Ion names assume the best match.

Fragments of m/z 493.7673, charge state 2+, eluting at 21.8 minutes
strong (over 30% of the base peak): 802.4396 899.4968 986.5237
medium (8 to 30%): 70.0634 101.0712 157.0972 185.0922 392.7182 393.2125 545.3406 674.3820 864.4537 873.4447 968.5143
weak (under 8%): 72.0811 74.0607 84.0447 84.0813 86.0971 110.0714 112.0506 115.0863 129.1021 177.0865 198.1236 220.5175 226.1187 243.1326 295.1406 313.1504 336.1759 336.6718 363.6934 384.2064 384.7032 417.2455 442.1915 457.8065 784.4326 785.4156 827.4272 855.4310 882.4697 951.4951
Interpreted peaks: 417.2455 y3; 545.3406 y4; 674.3820 y5; 802.4396 y6; 899.4968 y7; 185.0922 b2; 313.1504 b3; 442.1915 b4; 855.4310 b7; 243.1326 y2-H2O; 784.4326 y6-H2O; 785.4156 y6-NH3; 392.7182 y6-H2O++; 393.2125 y6-NH3++; 882.4697 y7-NH3; 295.1406 b3-H2O; 157.0972 a2; 986.5237 precursor; 198.1236 internal PQ-CO; 226.1187 internal PQ; 70.0634 immonium P; 84.0447 immonium E-H2O; 84.0813 immonium K-NH3; 86.0971 immonium L/I; 101.0712 immonium Q
Proposed peptide: SPQEKREL [high, 99%]
Mods: none; Elemental formula: C41H71N13O15; Calculated mass: 985.5193 Da; Error: +0.8 ppm; Intensity explained: 82%; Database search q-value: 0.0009; Observed mass: 985.520 Da; Order not shown by the fragments: R6-E7

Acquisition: Derived from Homo sapiens. Keep in mind that nobody digested this sample with a protease before measuring it. The instrument used was orbitrap.